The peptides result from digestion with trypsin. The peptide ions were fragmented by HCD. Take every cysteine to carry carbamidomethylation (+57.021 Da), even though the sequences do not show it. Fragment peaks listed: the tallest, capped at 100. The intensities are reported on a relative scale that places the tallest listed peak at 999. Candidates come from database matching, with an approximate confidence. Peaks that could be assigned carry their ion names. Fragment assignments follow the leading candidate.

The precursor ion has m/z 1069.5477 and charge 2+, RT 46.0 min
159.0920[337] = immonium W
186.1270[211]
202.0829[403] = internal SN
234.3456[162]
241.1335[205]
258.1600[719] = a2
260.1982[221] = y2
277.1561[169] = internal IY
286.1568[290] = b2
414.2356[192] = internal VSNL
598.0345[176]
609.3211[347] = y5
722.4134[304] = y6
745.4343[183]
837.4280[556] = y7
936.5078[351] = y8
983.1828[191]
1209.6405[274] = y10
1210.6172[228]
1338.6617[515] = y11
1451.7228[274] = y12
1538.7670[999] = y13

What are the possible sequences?
- WVSNLSLECIVDIYGEIK (confident, 99%)

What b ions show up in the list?
b2.